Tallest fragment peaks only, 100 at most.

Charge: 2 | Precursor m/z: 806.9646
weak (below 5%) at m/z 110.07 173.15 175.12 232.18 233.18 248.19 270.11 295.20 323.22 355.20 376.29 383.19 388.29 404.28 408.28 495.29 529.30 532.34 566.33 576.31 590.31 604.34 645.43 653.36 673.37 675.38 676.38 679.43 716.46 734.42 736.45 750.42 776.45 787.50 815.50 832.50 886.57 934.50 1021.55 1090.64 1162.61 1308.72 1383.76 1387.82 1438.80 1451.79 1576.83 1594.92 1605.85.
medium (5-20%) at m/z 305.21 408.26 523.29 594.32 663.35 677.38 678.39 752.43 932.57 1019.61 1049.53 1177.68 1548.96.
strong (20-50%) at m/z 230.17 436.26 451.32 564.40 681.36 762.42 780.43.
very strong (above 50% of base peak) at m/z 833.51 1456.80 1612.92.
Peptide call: [TMTpro]-MSASVPGDLK[TMTpro]
Confidence in the match: secure, 99%
Explained intensity: 74% | Bond coverage: 9 of 9 | Neutral mass: 1611.915 Da
Fragment assignments: y5 (833.51), parent (1612.92), b4 (681.36), b5 (780.43), y2 (564.40), y1 (451.32), b1 (436.26), b5-H2O (762.42), b8 (1049.53), a5 (752.43), b3 (594.32), cleaved tag (305.21), b2 (523.29), b4-H2O (663.35), y9 (1177.68), y6 (932.57), a1 (408.26), y7 (1019.61), y3 (679.43), y4 (736.45), b9 (1162.61), a4 (653.36), a3 (566.33), y8 (1090.64), y5-H2O (815.50), internal PGD (270.11), b3-H2O (576.31), internal PGDL (383.19), b7 (934.50), internal ASVP (355.20), a2 (495.29)

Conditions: The biological material was derived from Python bivittatus. Conditions of this sample: material: heart ventricle tissue; mixed: pooled feeding timepoints (TMT multiplex). The protease here was trypsin. The mass spectrometer was Q Exactive HF-X. Charge deconvolution was applied to those fragments whose charge was readable.